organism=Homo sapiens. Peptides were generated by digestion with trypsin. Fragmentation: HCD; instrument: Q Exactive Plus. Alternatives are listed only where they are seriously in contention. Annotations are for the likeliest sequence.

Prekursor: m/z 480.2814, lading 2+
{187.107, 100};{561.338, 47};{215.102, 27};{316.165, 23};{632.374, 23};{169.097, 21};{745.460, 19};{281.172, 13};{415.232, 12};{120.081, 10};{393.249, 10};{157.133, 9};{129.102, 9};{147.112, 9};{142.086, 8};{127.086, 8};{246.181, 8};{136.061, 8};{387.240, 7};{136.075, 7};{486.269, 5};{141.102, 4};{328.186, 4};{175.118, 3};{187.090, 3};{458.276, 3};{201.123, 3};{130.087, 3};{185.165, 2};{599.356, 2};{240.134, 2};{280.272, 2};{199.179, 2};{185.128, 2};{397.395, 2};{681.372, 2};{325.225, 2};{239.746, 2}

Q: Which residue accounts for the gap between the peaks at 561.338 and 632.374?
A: A residue mass of 71.037, that of alanine (A), matches the observed gap of 71.036.

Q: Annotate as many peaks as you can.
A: 147.11 = y1 | 246.18 = y2 | 393.25 = y3 | 561.34 = y5 | 281.17 = y5 2+ | 632.37 = y6 | 745.46 = y7 | 215.10 = b2 | 328.19 = b3 | 129.10 = y1-H2O | 130.09 = y1-NH3 | 187.11 = a2 | 141.10 = int. AP-CO | 157.13 = int. IA-CO | 169.10 = int. AP | 185.13 = int. IA | 240.13 = int. APA | 316.17 = int. PAF | 415.23 = int. PAFV | 120.08 = immonium F

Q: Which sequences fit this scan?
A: DVIAPAFVK
Match probability: 0.99
Next best: n/a

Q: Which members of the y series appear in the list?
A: y1, y2, y3, y5, y6 and y7.